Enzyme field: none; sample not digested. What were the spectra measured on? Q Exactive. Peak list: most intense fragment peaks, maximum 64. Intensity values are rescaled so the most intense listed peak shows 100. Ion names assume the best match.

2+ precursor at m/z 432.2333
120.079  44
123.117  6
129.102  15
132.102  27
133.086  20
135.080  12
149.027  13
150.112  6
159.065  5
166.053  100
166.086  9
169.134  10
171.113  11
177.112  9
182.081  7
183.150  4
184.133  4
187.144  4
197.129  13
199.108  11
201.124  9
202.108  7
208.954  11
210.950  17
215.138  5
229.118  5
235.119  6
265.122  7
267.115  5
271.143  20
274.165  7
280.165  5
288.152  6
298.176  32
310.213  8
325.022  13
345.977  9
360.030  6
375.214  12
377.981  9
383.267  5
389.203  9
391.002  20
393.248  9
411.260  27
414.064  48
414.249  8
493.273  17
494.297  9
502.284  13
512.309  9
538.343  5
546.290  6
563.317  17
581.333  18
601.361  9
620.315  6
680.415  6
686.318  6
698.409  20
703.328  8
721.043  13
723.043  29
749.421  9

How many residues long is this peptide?
The peptide is 8 residues long.

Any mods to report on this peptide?
Yes, list oxidation on M8.

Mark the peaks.
y1 166.053, a2 171.113, b2 199.108, y2-64 201.124, y2 265.122, b3-18 280.165, b3 298.176, int. PVI 310.213, a4 383.267, y4-64 389.203, b4-18 393.248, b4 411.260, b5-18 494.297, y5-64 502.284, b5 512.309, b6-18 581.333, b7 698.409

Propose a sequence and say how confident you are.
TPVITSVM(+15.99)
How sure: very high